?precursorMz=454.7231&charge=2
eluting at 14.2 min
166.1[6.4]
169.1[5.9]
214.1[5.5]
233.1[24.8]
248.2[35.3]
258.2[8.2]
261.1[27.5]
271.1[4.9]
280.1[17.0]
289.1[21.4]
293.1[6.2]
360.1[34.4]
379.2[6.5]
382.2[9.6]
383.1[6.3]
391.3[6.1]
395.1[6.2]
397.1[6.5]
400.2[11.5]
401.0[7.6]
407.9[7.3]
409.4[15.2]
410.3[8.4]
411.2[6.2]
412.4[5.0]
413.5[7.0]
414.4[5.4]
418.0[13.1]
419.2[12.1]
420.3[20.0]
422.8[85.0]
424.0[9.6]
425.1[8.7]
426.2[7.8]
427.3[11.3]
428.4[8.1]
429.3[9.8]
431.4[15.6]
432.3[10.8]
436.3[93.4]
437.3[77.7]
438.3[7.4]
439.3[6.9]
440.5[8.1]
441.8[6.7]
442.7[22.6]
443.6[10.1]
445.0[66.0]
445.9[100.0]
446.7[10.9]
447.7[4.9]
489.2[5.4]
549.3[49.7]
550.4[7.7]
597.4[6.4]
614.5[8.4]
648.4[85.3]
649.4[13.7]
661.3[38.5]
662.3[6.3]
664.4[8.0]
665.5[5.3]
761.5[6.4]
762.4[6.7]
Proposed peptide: M(ox)LVEGDTK (high, 99%)
PTMs: oxidation on M1
Elemental formula: C37H65N9O15S
Monoisotopic mass: 907.4321 Da
Cleavages seen: 6 of 7
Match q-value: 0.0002
Order not fixed by the main ion series: G5-D6
Fragment ions: 233.1 = a2; 248.2 = y2; 261.1 = b2; 360.1 = b3; 420.3 = y4; 445.9 = precursor-H2O++; 489.2 = b4; 549.3 = y5; 550.4 = y5 isotope; 648.4 = y6; 649.4 = y6 isotope; 661.3 = b6; 662.3 = b6 isotope; 761.5 = y7; 762.4 = b7

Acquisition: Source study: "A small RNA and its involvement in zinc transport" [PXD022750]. The biological source of the sample is Haloferax volcanii. Experimental condition: strain: H66; genotype: wild type; material: cells; extract: cytosolic fraction; medium: Hv-Ca medium with uracil; time: exponential phase (OD650 0.6-0.74). The proteins had been digested by trypsin. The mass spectrometer used was LTQ Orbitrap Velos, with CID as the fragmentation method. Fragment tolerance: 0.5 m/z.